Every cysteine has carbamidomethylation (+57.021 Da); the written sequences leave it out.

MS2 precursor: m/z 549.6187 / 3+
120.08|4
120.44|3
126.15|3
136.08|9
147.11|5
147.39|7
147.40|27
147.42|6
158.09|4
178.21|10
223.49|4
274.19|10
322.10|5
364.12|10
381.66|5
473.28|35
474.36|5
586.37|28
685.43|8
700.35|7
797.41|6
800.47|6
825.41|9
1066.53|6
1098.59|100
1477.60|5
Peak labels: y1-17 (158.09) | b3 (364.12) | y4 (473.28) | y5 (586.37) | y6 (685.43) | y7 (800.47)
Top candidate: SEM[+15.9949]IQLEDVLGQLR, 0.90
Mods: oxidation on M3
Theoretical neutral mass: 1645.8345 Da
Error: -0.2 ppm
Protein match: E3 ubiquitin protein ligase (LOC113491748, A0A7E5V8V6)
Neutral mass: 1645.834 Da

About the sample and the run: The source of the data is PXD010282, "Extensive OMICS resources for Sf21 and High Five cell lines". Organisms in this study: Spodoptera frugiperda and Trichoplusia ni. Sample conditions: strain: High Five; material: cells; extract: tryptic peptides, high pH reversed-phase prefractionated; method: MaxQuant Andromeda peak list, HCD FTMS. Proteolytic enzyme: trypsin. Fragments with a clear isotope pattern were recalculated as singly charged ions.